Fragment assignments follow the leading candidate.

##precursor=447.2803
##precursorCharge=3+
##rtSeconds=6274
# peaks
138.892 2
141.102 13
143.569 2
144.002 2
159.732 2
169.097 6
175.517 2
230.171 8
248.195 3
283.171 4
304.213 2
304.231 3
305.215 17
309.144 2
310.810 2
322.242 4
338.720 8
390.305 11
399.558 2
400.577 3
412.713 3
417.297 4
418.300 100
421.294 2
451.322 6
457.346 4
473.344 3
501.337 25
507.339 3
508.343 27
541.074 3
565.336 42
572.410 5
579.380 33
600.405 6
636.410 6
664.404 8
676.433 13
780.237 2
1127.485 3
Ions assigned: int. PA-CO = 141.102 | int. PA = 169.097 | cleaved tag = 305.215 | y4++ = 338.720 | a1 = 390.305 | b1 = 418.300 | y1 = 451.322 | b2-CH4SO = 501.337 | y2 = 508.343 | b2 = 565.336 | y3 = 579.380 | b3-CH4SO = 600.405 | a3 = 636.410 | b3 = 664.404 | y4 = 676.433
Candidates:
#1 (tmtpro)-LM(ox)VPAGK(tmtpro) [0.99]
Mods: a TMTpro tag on the N-terminus, oxidation on M2 and a TMTpro tag on K7 | Formula: C48[13C]14H108N10[15N]4O15S | Calculated monoisotopic mass: 1338.8190 Da | Mass error: +0.0 ppm | Matched intensity: 81% | Cleavages seen: 6 of 6 | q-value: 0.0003 | Protein's organism: Mus musculus

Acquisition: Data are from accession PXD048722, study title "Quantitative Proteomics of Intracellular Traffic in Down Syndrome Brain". The sample under study is from Mus musculus. Sample conditions: strain: Ts65Dn x B6C3F1 offspring; material: cerebral cortex synaptic fraction; extract: Triton-insoluble synaptic fraction. Protease used: trypsin. The experiment used Orbitrap Fusion as its mass spectrometer.